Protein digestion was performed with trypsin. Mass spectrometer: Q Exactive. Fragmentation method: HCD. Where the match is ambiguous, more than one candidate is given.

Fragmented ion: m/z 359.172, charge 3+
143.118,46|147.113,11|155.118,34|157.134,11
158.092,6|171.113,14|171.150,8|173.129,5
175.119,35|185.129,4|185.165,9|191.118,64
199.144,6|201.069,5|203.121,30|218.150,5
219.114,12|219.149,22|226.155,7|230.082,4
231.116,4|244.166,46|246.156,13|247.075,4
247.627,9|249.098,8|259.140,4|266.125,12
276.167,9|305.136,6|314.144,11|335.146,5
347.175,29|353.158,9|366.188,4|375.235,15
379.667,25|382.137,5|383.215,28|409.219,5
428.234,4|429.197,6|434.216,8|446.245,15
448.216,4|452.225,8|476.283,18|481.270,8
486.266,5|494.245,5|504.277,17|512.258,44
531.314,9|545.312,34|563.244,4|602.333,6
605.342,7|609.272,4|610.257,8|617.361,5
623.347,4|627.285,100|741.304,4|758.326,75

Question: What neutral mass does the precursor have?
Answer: M = (m/z − 1.00728) × 3 = 1074.494 Da.

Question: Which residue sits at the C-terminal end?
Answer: That is arginine (R).

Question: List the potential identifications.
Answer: AFVMDEHAR - 0.99

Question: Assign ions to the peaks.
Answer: y1-NH3 at 158.092 | y1 at 175.119 | a2 at 191.118 | VM-CO internal at 203.121 | b2 at 219.114 | VM internal at 231.116 | y2 at 246.156 | MD internal at 247.075 | y4-H2O^2 at 247.627 | y5^2 at 314.144 | y3-NH3 at 366.188 | y6^2 at 379.667 | DEH internal at 382.137 | y3 at 383.215 | y7^2 at 429.197 | y4-H2O at 494.245 | y4 at 512.258 | y5-H2O at 609.272 | y5-NH3 at 610.257 | y5 at 627.285 | y6-NH3 at 741.304 | y6 at 758.326

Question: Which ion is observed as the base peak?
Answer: At m/z 627.285: y5, corresponding to the last 5 residues (DEHAR), charge 1+.